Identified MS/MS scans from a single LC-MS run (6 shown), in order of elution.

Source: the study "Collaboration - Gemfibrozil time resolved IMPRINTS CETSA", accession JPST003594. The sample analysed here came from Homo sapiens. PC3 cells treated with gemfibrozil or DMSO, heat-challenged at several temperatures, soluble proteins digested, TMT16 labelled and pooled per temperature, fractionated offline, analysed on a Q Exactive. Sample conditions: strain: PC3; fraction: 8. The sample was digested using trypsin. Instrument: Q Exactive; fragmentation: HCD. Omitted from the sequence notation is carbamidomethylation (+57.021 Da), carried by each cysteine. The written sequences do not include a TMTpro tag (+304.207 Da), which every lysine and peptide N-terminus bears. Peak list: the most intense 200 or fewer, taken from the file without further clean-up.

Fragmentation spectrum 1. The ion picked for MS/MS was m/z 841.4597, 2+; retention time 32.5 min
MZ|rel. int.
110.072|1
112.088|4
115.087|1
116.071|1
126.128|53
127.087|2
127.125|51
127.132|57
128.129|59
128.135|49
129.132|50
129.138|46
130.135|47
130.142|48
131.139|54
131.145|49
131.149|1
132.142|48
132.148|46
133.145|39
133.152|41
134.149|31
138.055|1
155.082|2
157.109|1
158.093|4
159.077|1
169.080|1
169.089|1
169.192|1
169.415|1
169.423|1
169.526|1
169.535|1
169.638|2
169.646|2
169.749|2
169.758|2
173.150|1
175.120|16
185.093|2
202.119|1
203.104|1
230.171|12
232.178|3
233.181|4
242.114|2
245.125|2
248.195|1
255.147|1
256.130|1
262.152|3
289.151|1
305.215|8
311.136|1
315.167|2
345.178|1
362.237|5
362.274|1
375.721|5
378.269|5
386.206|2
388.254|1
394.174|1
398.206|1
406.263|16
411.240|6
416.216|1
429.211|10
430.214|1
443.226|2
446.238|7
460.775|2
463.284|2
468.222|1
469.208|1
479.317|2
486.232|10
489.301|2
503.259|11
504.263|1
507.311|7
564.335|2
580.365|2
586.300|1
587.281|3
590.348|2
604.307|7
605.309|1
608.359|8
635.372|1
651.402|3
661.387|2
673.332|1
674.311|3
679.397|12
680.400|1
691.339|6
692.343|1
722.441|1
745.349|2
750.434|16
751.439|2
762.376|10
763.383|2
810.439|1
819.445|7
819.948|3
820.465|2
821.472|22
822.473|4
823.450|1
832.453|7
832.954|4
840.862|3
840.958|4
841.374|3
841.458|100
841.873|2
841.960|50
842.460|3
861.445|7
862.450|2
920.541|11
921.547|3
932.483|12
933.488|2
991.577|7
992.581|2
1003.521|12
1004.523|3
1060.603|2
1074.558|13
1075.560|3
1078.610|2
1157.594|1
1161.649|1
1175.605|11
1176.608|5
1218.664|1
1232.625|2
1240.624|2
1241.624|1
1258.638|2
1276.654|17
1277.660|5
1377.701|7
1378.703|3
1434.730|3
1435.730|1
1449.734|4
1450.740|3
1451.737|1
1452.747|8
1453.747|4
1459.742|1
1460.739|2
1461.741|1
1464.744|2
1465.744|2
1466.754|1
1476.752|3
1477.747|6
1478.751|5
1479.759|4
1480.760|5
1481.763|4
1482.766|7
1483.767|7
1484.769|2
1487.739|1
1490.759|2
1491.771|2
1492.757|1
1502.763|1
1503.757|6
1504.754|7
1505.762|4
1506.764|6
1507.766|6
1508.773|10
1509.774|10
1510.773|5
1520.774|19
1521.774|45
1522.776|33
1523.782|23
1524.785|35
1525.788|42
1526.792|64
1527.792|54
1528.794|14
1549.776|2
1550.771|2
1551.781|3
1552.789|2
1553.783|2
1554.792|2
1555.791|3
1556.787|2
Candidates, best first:
1) TTTAAAVASTGPSSR, 0.99
Peak annotations: 112.088: imm(R-NH3) | 126.128: reporter | 127.087: internal GP-CO | 127.125: reporter | 127.132: reporter | 128.129: reporter | 128.135: reporter | 129.132: reporter | 129.138: reporter | 130.135: reporter | 130.142: reporter | 131.139: reporter | 131.145: reporter | 131.149: reporter | 132.142: reporter | 132.148: reporter | 133.145: reporter | 133.152: reporter | 134.149: reporter | 155.082: internal GP | 157.109: y1-H2O | 158.093: y1-NH3 | 159.077: internal AS | 175.120: y1 | 185.093: internal PS | 203.104: internal TT | 242.114: internal GPS | 245.125: y2-NH3 | 256.130: internal TGP | 262.152: y2 | 305.215: whole tag | 315.167: internal TAAA | 345.178: internal TTAA | 378.269: a1 | 406.263: b1 | 429.211: y4-NH3 | 430.214: y4-NH3+i | 446.238: y4 | 479.317: a2 | 486.232: y5-NH3 | 489.301: b2-H2O | 503.259: y5 | 504.263: y5+i | 507.311: b2 | 580.365: a3 | 586.300: y6-H2O | 587.281: y6-NH3 | 590.348: b3-H2O | 604.307: y6 | 605.309: y6+i | 608.359: b3 | 651.402: a4 | 661.387: b4-H2O | 673.332: y7-H2O | 674.311: y7-NH3 | 679.397: b4 | 680.400: b4+i | 691.339: y7 | 692.343: y7+i | 722.441: a5 | 745.349: y8-NH3 | 750.434: b5 | 751.439: b5+i | 762.376: y8 | 763.383: y8+i | 821.472: b6 | 822.473: b6+i | 832.453: prec-H2O(2+) | 832.954: prec-H2O(2+)+i | 841.458: prec(2+) | 841.960: prec(2+)+i | 842.460: prec(2+)+2i | 861.445: y9 | 862.450: y9+i | 920.541: b7 | 921.547: b7+i | 932.483: y10 | 933.488: y10+i | 991.577: b8 | 992.581: b8+i | 1003.521: y11 | 1004.523: y11+i | 1060.603: b9-H2O | 1074.558: y12 | 1075.560: y12+i | 1078.610: b9 | 1157.594: y13-H2O | 1161.649: b10-H2O | 1175.605: y13 | 1176.608: y13+i | 1218.664: b11-H2O | 1258.638: y14-H2O | 1276.654: y14 | 1277.660: y14+i

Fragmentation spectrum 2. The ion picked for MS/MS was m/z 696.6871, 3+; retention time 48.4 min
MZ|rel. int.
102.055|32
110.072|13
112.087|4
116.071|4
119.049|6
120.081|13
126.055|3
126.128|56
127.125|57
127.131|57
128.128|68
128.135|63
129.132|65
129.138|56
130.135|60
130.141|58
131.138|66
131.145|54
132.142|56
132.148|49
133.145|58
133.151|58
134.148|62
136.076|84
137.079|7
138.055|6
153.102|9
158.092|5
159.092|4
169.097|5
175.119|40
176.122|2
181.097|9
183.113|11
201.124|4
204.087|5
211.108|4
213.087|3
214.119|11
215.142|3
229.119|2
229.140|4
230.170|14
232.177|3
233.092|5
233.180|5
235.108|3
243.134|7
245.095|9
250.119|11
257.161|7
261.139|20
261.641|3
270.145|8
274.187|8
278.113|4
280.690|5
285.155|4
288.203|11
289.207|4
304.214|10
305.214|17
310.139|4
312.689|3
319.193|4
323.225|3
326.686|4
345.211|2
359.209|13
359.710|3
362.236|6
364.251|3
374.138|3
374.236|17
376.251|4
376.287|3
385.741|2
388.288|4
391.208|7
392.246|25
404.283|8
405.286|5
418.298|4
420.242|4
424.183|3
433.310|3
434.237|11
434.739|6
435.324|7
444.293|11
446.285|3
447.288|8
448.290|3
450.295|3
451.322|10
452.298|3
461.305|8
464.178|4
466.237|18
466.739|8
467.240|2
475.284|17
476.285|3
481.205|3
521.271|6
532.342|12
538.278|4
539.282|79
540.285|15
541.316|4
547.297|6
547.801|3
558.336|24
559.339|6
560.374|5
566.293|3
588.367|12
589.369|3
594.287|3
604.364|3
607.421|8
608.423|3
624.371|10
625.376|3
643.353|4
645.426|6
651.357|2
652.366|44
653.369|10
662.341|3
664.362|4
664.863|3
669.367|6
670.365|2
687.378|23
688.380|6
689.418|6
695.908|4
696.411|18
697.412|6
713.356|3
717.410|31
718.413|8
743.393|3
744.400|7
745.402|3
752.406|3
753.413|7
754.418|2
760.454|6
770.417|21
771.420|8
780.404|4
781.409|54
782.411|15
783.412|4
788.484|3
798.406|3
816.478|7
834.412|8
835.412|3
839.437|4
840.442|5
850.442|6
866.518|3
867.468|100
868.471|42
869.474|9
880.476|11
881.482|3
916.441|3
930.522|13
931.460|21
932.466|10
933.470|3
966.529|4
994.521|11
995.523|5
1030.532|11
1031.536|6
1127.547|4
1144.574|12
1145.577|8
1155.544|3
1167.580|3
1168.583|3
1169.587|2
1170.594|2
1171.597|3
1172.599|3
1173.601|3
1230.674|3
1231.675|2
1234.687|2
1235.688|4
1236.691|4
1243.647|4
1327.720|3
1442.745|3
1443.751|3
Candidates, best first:
1) SM(+15.99)LEVNYPM(+15.99)ENGIVR, 0.99
Peak annotations: 102.055: imm(E) | 112.087: imm(R-NH3) | 126.128: reporter | 127.125: reporter | 127.131: reporter | 128.128: reporter | 128.135: reporter | 129.132: reporter | 129.138: reporter | 130.135: reporter | 130.141: reporter | 131.138: reporter | 131.145: reporter | 132.142: reporter | 132.148: reporter | 133.145: reporter | 133.151: reporter | 134.148: reporter | 136.076: imm(Y) | 137.079: imm(Y)+i | 158.092: y1-NH3 | 175.119: y1 | 176.122: y1+i | 201.124: internal EV-CO | 211.108: internal EV-H2O | 214.119: internal VN | 229.119: internal EV | 243.134: internal LE | 245.095: internal PM(+15.99) | 250.119: internal NY-CO | 257.161: y2-NH3 | 274.187: y2 | 278.113: internal NY | 285.155: internal NGI | 305.214: whole tag | 364.251: a1 | 374.138: internal PM(+15.99)E | 392.246: b1 | 434.237: y8-CH4SO(2+) | 434.739: y8-CH4SO(2+)+i | 444.293: y4 | 466.237: y8(2+) | 466.739: y8(2+)+i | 467.240: y8(2+)+2i | 475.284: b2-CH4SO | 476.285: b2-CH4SO+i | 521.271: b2-H2O | 539.282: b2 | 540.285: b2+i | 558.336: y5 | 559.339: y5+i | 588.367: b3-CH4SO | 589.369: b3-CH4SO+i | 624.371: a3 | 625.376: a3+i | 652.366: b3 | 653.369: b3+i | 669.367: y6-H2O | 670.365: y6-H2O+i | 687.378: y6 | 688.380: y6+i | 717.410: b4-CH4SO | 718.413: b4-CH4SO+i | 753.413: a4 | 754.418: a4+i | 770.417: y7-CH4SO | 771.420: y7-CH4SO+i | 781.409: b4 | 782.411: b4+i | 783.412: b4+2i | 816.478: b5-CH4SO | 834.412: y7 | 835.412: y7+i | 867.468: y8-CH4SO | 868.471: y8-CH4SO+i | 869.474: y8-CH4SO+2i | 880.476: b5 | 881.482: b5+i | 930.522: b6-CH4SO | 931.460: y8 | 932.466: y8+i | 933.470: y8+2i | 966.529: a6 | 994.521: b6 | 995.523: b6+i | 1030.532: y9-CH4SO | 1031.536: y9-CH4SO+i | 1144.574: y10-CH4SO | 1145.577: y10-CH4SO+i | 1243.647: y11-CH4SO

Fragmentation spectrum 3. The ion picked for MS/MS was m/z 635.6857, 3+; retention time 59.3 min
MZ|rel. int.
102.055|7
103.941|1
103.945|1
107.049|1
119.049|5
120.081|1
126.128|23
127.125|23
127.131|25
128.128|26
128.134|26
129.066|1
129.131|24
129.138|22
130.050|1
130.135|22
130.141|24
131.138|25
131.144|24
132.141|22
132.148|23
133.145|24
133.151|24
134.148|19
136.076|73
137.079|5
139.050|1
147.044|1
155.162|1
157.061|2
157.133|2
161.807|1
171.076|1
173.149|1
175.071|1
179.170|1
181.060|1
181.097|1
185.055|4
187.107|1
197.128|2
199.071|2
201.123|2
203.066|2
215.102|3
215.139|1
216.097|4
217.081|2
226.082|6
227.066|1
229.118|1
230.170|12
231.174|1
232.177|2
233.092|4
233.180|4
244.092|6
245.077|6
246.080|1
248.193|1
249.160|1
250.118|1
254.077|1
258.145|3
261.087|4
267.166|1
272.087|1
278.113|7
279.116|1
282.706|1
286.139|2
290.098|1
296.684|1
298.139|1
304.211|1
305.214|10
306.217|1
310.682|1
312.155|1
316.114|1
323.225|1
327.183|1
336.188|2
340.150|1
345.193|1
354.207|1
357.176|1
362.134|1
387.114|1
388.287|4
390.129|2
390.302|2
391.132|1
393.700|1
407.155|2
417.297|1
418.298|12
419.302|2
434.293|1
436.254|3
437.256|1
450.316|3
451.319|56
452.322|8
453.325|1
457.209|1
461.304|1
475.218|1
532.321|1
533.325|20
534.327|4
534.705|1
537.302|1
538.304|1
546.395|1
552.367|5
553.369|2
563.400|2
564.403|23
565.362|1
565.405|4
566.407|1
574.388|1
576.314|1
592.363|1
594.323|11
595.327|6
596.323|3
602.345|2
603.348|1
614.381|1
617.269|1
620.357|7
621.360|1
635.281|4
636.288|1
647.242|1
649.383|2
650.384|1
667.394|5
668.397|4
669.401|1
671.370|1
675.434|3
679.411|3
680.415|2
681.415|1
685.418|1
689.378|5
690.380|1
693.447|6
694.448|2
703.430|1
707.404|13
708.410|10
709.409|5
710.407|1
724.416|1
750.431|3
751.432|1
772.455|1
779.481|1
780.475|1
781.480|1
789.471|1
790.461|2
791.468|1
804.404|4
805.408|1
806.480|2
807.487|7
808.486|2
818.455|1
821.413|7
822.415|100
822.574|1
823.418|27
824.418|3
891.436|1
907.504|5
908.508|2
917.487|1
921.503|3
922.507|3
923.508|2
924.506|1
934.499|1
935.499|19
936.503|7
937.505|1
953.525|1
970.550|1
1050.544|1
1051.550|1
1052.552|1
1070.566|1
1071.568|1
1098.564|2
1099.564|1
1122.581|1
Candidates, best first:
1) LDSSDIYNELK, 0.99
Peak annotations: 102.055: imm(E) | 126.128: reporter | 127.125: reporter | 127.131: reporter | 128.128: reporter | 128.134: reporter | 129.131: reporter | 129.138: reporter | 130.135: reporter | 130.141: reporter | 131.138: reporter | 131.144: reporter | 132.141: reporter | 132.148: reporter | 133.145: reporter | 133.151: reporter | 134.148: reporter | 136.076: imm(Y) | 137.079: imm(Y)+i | 157.061: internal SS-H2O | 175.071: internal SS | 185.055: internal DS-H2O | 201.123: internal DI-CO | 203.066: internal DS | 216.097: internal NE-CO | 226.082: internal NE-H2O | 229.118: internal DI | 244.092: internal NE | 250.118: internal YN-CO | 272.087: internal DSS-H2O | 278.113: internal YN | 279.116: internal YN+i | 282.706: y2(2+) | 290.098: internal DSS | 305.214: whole tag | 306.217: whole tag+i | 357.176: internal NEL | 390.302: a1 | 407.155: internal YNE | 418.298: b1 | 419.302: b1+i | 434.293: y1-NH3 | 451.319: y1 | 452.322: y1+i | 453.325: y1+2i | 533.325: b2 | 534.327: b2+i | 546.395: y2-H2O | 564.403: y2 | 565.405: y2+i | 566.407: y2+2i | 592.363: a3 | 602.345: b3-H2O | 603.348: b3-H2O+i | 620.357: b3 | 621.360: b3+i | 675.434: y3-H2O | 689.378: b4-H2O | 690.380: b4-H2O+i | 693.447: y3 | 694.448: y3+i | 789.471: y4-H2O | 790.461: y4-NH3 | 791.468: y4-NH3+i | 804.404: b5-H2O | 805.408: b5-H2O+i | 807.487: y4 | 808.486: y4+i | 822.415: b5 | 823.418: b5+i | 824.418: b5+2i | 907.504: a6 | 908.508: a6+i | 917.487: b6-H2O | 935.499: b6 | 936.503: b6+i | 937.505: b6+2i | 953.525: y5-NH3 | 970.550: y5 | 1070.566: a7 | 1071.568: a7+i | 1098.564: b7 | 1099.564: b7+i
Probably mixed in: MTGLVDEAIDTK (3+), giving 537.302: b2 | 552.367: y2 | 594.323: b3 | 667.394: y3 | 707.404: b4 | 780.475: y4 | 806.480: b5 | 921.503: b6 | 1050.544: b7

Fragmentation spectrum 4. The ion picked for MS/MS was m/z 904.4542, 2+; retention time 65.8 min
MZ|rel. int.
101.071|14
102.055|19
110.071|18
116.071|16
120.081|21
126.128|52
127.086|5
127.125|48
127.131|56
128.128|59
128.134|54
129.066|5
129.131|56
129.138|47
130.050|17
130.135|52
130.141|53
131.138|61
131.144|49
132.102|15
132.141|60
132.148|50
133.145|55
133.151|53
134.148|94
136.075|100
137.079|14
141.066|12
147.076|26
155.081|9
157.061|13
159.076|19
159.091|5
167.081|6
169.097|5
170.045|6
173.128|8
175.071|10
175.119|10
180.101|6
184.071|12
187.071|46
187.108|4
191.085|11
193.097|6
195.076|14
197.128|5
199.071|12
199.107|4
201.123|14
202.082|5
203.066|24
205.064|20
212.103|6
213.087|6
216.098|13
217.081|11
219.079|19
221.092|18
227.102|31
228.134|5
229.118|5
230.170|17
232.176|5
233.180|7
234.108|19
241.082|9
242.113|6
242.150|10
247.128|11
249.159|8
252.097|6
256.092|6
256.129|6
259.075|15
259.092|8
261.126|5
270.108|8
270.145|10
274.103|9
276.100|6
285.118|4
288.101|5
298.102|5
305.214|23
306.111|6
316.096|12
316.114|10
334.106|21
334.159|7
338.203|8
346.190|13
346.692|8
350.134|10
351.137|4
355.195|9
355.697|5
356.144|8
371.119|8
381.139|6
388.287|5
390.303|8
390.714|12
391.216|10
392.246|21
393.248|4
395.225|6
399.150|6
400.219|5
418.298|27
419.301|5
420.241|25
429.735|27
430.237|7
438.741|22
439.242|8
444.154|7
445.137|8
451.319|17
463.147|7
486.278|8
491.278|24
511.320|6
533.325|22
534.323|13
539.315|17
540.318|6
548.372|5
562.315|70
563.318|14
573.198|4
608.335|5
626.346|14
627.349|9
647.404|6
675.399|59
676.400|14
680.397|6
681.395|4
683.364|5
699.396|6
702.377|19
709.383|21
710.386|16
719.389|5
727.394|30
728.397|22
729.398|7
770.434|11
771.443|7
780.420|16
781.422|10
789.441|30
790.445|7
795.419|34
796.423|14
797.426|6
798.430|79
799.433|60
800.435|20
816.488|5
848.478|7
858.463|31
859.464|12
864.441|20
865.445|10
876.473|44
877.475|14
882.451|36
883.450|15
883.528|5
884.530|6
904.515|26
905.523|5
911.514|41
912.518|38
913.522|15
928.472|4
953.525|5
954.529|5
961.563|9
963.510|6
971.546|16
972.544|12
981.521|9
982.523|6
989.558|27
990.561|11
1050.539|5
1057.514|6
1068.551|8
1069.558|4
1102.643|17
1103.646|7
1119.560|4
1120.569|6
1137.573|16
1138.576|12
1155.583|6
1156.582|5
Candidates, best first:
1) DAAINSLLQM(+15.99)GEEP, 0.99
Peak annotations: 101.071: imm(Q) | 102.055: imm(E) | 116.071: y1 | 126.128: reporter | 127.125: reporter | 127.131: reporter | 128.128: reporter | 128.134: reporter | 129.131: reporter | 129.138: reporter | 130.135: reporter | 130.141: reporter | 131.138: reporter | 131.144: reporter | 132.141: reporter | 132.148: reporter | 133.145: reporter | 133.151: reporter | 134.148: reporter | 227.102: y2-H2O | 298.102: internal GEE-H2O | 305.214: whole tag | 316.096: internal M(+15.99)GE-H2O | 316.114: internal GEE | 334.106: internal M(+15.99)GE | 356.144: y3-H2O | 392.246: a1 | 393.248: a1+i | 420.241: b1 | 463.147: internal M(+15.99)GEE | 491.278: b2 | 562.315: b3 | 563.318: b3+i | 647.404: a4 | 675.399: b4 | 676.400: b4+i | 789.441: b5 | 790.445: b5+i | 848.478: a6 | 858.463: b6-H2O | 859.464: b6-H2O+i | 876.473: b6 | 877.475: b6+i | 961.563: a7 | 971.546: b7-H2O | 972.544: b7-H2O+i | 989.558: b7 | 990.561: b7+i | 1102.643: b8 | 1103.646: b8+i

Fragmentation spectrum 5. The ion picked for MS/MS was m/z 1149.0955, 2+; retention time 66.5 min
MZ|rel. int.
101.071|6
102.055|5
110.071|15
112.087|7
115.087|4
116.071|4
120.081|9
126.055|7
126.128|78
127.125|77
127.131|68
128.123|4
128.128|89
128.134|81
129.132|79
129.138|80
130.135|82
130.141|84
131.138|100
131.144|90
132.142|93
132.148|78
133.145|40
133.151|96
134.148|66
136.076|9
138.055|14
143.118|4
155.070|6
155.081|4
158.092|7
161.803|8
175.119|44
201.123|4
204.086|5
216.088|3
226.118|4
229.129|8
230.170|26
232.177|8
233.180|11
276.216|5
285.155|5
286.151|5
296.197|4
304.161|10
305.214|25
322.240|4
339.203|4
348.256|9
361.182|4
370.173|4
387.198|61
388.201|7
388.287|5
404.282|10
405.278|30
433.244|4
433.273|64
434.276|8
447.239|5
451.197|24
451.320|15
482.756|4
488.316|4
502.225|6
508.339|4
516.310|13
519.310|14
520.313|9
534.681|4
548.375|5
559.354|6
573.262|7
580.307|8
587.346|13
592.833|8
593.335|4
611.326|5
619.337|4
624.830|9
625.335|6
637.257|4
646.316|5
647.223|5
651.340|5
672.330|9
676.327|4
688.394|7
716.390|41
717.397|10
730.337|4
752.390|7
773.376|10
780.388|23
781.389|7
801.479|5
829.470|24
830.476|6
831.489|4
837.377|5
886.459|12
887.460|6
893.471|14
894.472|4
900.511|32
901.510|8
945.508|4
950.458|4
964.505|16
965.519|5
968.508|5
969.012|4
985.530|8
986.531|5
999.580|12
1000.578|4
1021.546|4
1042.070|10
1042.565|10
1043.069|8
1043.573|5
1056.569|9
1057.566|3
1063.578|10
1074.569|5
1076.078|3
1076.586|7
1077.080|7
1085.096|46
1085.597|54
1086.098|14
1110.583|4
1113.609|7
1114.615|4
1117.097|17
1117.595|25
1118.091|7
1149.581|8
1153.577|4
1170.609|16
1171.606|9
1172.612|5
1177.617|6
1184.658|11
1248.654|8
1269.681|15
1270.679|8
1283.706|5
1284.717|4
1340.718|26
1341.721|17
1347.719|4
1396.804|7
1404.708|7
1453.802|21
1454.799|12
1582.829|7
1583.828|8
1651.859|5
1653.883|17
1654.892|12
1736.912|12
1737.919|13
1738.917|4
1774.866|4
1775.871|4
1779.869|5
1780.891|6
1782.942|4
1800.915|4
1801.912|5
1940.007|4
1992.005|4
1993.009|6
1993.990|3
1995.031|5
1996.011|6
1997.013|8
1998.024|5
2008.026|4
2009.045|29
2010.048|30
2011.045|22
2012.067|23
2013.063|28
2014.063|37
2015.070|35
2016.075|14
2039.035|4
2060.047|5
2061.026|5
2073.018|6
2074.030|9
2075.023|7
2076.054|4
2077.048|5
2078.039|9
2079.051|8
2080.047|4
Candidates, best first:
1) QM(+15.99)AEIAVNAVLTVADM(+15.99)ER, 0.99
Peak annotations: 101.071: imm(Q) | 102.055: imm(E) | 112.087: imm(R-NH3) | 126.128: reporter | 127.125: reporter | 127.131: reporter | 128.123: reporter | 128.128: reporter | 128.134: reporter | 129.132: reporter | 129.138: reporter | 130.135: reporter | 130.141: reporter | 131.138: reporter | 131.144: reporter | 132.142: reporter | 132.148: reporter | 133.145: reporter | 133.151: reporter | 134.148: reporter | 158.092: y1-NH3 | 175.119: y1 | 285.155: internal AVN | 286.151: y2-H2O | 304.161: y2 | 305.214: whole tag | 387.198: y3-CH4SO | 388.201: y3-CH4SO+i | 405.278: a1 | 433.273: b1 | 434.276: b1+i | 451.197: y3 | 502.225: y4-CH4SO | 516.310: b2-CH4SO | 573.262: y5-CH4SO | 580.307: b2 | 587.346: b3-CH4SO | 637.257: y5 | 651.340: b3 | 672.330: y6-CH4SO | 716.390: b4-CH4SO | 717.397: b4-CH4SO+i | 752.390: a4 | 773.376: y7-CH4SO | 780.388: b4 | 781.389: b4+i | 829.470: b5-CH4SO | 830.476: b5-CH4SO+i | 837.377: y7 | 886.459: y8-CH4SO | 887.460: y8-CH4SO+i | 893.471: b5 | 894.472: b5+i | 900.511: b6-CH4SO | 901.510: b6-CH4SO+i | 950.458: y8 | 964.505: b6 | 985.530: y9-CH4SO | 986.531: y9-CH4SO+i | 999.580: b7-CH4SO | 1000.578: b7-CH4SO+i | 1056.569: y10-CH4SO | 1057.566: y10-CH4SO+i | 1063.578: b7 | 1117.097: prec-CH4SO(2+) | 1117.595: prec-CH4SO(2+)+i | 1118.091: prec-CH4SO(2+)+2i | 1170.609: y11-CH4SO | 1171.606: y11-CH4SO+i | 1172.612: y11-CH4SO+2i | 1177.617: b8 | 1184.658: b9-CH4SO | 1248.654: b9 | 1269.681: y12-CH4SO | 1270.679: y12-CH4SO+i | 1340.718: y13-CH4SO | 1341.721: y13-CH4SO+i | 1347.719: b10 | 1396.804: b11-CH4SO | 1404.708: y13 | 1453.802: y14-CH4SO | 1454.799: y14-CH4SO+i | 1653.883: y16-CH4SO | 1654.892: y16-CH4SO+i | 1800.915: y17-CH4SO | 1801.912: y17-CH4SO+i

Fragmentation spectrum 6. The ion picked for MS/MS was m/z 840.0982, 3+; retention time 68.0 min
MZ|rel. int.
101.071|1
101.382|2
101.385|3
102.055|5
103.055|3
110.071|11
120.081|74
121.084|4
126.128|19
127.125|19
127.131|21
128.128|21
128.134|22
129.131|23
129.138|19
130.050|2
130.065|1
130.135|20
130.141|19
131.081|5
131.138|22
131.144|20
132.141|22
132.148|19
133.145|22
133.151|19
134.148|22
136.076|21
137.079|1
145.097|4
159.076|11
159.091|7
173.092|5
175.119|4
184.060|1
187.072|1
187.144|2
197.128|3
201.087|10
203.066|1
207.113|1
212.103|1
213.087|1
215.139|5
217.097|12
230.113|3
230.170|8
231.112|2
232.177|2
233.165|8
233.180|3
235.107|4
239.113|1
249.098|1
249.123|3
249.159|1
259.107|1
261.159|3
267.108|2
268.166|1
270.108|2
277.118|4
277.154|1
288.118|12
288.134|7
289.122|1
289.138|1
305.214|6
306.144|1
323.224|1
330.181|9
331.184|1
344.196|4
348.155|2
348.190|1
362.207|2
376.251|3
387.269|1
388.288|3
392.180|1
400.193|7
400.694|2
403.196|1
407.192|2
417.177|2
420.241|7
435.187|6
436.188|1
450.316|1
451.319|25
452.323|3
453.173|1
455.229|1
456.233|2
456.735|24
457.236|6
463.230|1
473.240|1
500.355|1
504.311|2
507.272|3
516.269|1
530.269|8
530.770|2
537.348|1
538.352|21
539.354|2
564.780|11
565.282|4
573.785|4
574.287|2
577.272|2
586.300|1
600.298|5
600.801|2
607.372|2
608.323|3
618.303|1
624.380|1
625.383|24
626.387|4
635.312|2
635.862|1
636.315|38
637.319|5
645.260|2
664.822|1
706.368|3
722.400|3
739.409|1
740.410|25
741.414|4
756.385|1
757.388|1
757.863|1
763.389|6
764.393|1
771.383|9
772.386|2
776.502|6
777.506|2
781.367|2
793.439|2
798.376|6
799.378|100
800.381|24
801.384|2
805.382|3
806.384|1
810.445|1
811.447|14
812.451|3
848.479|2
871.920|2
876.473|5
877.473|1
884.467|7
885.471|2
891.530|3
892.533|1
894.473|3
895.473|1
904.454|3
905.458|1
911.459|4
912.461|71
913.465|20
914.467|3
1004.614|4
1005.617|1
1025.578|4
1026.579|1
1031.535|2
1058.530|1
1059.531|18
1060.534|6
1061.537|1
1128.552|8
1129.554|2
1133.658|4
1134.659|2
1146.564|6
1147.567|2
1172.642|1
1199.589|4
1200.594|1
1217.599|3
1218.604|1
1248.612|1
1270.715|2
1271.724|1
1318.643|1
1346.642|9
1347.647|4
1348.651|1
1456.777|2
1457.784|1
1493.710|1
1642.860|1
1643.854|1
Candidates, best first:
1) DSEYIFSAEFITADSSK, 0.99
Peak annotations: 102.055: imm(E) | 120.081: imm(F) | 121.084: imm(F)+i | 126.128: reporter | 127.125: reporter | 127.131: reporter | 128.128: reporter | 128.134: reporter | 129.131: reporter | 129.138: reporter | 130.135: reporter | 130.141: reporter | 131.081: internal SA-CO | 131.138: reporter | 131.144: reporter | 132.141: reporter | 132.148: reporter | 133.145: reporter | 133.151: reporter | 134.148: reporter | 136.076: imm(Y) | 137.079: imm(Y)+i | 145.097: internal TA-CO | 159.076: internal SA | 173.092: internal TA | 187.072: internal AD | 187.144: internal IT-CO | 197.128: internal IT-H2O | 201.087: internal AE | 203.066: internal DS | 207.113: internal FS-CO | 215.139: internal IT | 217.097: internal FS-H2O | 233.165: internal IF-CO | 235.107: internal FS | 249.123: internal EF-CO | 249.159: internal YI-CO | 259.107: internal EF-H2O | 261.159: internal IF | 270.108: internal SAE-H2O | 277.118: internal EF | 277.154: internal YI | 288.118: internal SAE | 288.134: internal FSA-H2O | 289.122: internal SAE+i | 289.138: internal FSA-H2O+i | 305.214: whole tag | 306.144: internal FSA | 330.181: internal IFS-H2O | 331.184: internal IFS-H2O+i | 344.196: internal FIT-H2O | 348.155: internal AEF | 348.190: internal IFS | 362.207: internal FIT | 420.241: b1 | 435.187: internal FSAE | 436.188: internal FSAE+i | 451.319: y1 | 452.323: y1+i | 507.272: b2 | 538.352: y2 | 539.354: y2+i | 607.372: y3-H2O | 608.323: a3 | 618.303: b3-H2O | 625.383: y3 | 626.387: y3+i | 636.315: b3 | 637.319: b3+i | 722.400: y4-H2O | 740.410: y4 | 741.414: y4+i | 771.383: a4 | 772.386: a4+i | 781.367: b4-H2O | 793.439: y5-H2O | 799.378: b4 | 800.381: b4+i | 801.384: b4+2i | 811.447: y5 | 812.451: y5+i | 884.467: a5 | 885.471: a5+i | 912.461: b5 | 913.465: b5+i | 914.467: b5+2i | 1025.578: y7 | 1026.579: y7+i | 1031.535: a6 | 1059.531: b6 | 1060.534: b6+i | 1061.537: b6+2i | 1128.552: b7-H2O | 1129.554: b7-H2O+i | 1146.564: b7 | 1147.567: b7+i | 1172.642: y8 | 1199.589: b8-H2O | 1200.594: b8-H2O+i | 1217.599: b8 | 1218.604: b8+i | 1318.643: a9 | 1346.642: b9 | 1347.647: b9+i | 1348.651: b9+2i | 1493.710: b10
Probably mixed in: AQSDGIWGEHEIDYILLVR (3+), giving 175.119: y1 | 387.269: y3 | 500.355: y4 | 504.311: b2 | 706.368: b4 | 763.389: b5 | 776.502: y6 | 876.473: b6 | 891.530: y7 | 1004.614: y8 | 1133.658: y9 | 1248.612: b9 | 1270.715: y10 | 1456.777: y12 | 1642.860: y13